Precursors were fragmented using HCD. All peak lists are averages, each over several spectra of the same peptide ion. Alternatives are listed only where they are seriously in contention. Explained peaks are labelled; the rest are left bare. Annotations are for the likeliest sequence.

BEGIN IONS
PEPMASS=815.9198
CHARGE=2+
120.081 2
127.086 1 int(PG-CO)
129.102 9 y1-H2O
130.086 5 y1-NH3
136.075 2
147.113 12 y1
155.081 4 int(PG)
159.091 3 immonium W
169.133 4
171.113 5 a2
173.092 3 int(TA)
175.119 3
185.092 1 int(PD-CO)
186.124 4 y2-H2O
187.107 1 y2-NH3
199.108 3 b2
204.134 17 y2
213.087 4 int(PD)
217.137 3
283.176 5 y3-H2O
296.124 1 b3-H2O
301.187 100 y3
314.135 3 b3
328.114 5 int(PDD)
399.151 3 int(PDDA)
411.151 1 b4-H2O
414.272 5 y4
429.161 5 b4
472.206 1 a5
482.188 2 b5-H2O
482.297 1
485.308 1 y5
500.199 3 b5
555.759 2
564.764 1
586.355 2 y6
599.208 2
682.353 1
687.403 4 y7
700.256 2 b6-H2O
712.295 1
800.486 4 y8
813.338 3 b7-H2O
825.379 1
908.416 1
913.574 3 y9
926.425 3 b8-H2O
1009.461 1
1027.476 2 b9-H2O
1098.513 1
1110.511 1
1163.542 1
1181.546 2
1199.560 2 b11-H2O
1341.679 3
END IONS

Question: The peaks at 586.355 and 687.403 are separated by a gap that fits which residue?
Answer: gap=101.048; residue=threonine (T); residue mass=101.048

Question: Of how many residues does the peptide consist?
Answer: Number of residues: 15.

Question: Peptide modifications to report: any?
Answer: Yes. Reportable: dioxidation on W6.

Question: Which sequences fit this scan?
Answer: TPDDAW[Dioxidation]LLTTAIPGK (confident)

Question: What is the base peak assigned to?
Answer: The signal at m/z 301.187 is annotated y3: the last 3 residues (PGK), charge 1+.

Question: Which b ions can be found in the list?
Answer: b2, b3, b4 and b5.

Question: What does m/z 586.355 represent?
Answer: m/z 586.355 is identified as y6, representing the last 6 residues (TAIPGK), charge 1+.